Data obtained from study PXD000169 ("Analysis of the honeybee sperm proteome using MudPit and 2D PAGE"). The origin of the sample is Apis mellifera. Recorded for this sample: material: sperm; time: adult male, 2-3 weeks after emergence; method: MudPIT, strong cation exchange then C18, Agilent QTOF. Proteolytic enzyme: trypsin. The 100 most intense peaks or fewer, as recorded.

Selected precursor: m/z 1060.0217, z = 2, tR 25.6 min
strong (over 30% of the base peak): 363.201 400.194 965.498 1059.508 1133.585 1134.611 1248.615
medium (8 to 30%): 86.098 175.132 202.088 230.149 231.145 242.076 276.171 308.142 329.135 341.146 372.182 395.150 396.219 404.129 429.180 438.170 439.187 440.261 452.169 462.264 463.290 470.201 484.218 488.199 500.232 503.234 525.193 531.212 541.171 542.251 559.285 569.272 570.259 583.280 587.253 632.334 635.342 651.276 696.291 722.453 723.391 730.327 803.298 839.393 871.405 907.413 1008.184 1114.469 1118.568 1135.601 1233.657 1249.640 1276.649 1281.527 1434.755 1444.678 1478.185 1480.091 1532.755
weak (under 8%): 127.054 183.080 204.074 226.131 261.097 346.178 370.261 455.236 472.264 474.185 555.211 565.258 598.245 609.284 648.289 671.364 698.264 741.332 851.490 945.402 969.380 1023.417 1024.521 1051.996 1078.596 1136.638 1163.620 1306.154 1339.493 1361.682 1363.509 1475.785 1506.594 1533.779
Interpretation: GDVDSLGNLDPANEFIVSTR (0.99)
Calculated mass: 2118.0229 Da
Intensity explained: 31%
Bonds covered: 11 of 19
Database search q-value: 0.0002
Cleavage: one end was not made by the enzyme
Assigned peaks:
mz,ion
86.098,imm L/I
276.171,y2
346.178,y3-NH3
363.201,y3
372.182,internal-SLGN
462.264,y4
474.185,b5
569.272,b6-H2O
587.253,b6
741.332,b8-NH3
851.490,y7
871.405,b9
965.498,y8
969.380,b10-NH3
1133.585,y10
1248.615,y11
1361.682,y12
1475.785,y13
1532.755,y14
1533.779,y14 M+1